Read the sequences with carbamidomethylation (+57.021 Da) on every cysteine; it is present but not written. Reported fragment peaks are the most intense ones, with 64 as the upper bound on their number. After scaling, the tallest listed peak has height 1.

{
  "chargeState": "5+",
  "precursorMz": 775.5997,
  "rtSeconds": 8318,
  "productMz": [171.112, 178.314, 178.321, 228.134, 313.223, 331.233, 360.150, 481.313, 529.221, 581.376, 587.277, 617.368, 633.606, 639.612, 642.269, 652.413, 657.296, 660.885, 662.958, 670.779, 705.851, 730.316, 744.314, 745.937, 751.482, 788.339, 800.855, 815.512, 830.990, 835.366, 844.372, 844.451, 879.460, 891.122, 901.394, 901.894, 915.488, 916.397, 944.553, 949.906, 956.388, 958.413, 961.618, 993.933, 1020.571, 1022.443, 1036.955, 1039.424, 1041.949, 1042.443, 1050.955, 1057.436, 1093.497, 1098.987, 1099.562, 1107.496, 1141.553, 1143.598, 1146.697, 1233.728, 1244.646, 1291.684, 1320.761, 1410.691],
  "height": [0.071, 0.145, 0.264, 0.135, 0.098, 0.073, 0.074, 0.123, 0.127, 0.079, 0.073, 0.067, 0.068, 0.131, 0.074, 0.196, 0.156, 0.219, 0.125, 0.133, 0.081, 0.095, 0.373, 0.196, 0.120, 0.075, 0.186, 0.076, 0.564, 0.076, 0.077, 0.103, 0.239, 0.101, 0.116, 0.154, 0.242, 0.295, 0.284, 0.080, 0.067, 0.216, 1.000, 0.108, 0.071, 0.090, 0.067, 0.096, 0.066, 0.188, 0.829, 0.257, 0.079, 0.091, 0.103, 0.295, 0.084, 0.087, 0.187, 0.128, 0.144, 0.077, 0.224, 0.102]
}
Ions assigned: 331.233: y3 | 581.376: y5 | 652.413: y6 | 751.482: y7 | 961.618: y9 | 481.313: y9^2+ | 1146.697: y11 | 1233.728: y12 | 617.368: y12^2+ | 1320.761: y13 | 660.885: y13^2+ | 745.937: y15^2+ | 830.990: y17^2+ | 944.553: y20^2+ | 956.388: b8 | 1057.436: b9 | 529.221: b9^2+ | 642.269: b11^2+ | 670.779: b12^2+ | 744.314: b13^2+ | 800.855: b14^2+ | 844.372: b15^2+ | 901.394: b16^2+ | 958.413: b17^2+ | 993.933: b18^2+ | 662.958: b18^3+ | 1022.443: b19^2+ | 1050.955: b20^2+ | 1107.496: b21^2+ | 313.223: y3-H2O | 1039.424: b9-H2O | 835.366: b15-H2O^2+ | 949.906: b17-NH3^2+ | 1041.949: b20-H2O^2+ | 1042.443: b20-NH3^2+ | 1098.987: b21-NH3^2+ | 171.112: int GI | 228.134: int GGI | 360.150: int SSGQ | 901.894: b16^2+ 13C
Candidates:
#1 GTEHRDEMTPEGFLSNNAGGILGGISSGQPIVAHLALK (prob. 99%)
Mods: none; Elemental formula: C167H269N49O55S; Error: +3.7 ppm; Explained intensity: 72%; Backbone bonds with an ion: 22 of 37; Measured neutral mass: 3872.962 Da; Stretches of unproven order: G1-M8, P10-E11, L22-G23, G24-I25, G28-Q29, P30-I31, H34-L35, A36-K38

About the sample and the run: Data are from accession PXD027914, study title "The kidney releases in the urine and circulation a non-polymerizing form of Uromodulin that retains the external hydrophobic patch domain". Sample conditions: organism: Homo sapiens; method: Orbitrap Fusion Lumos, trypsin digest, EThcD. Digestion protease: trypsin. Peptide fragmentation: HCD.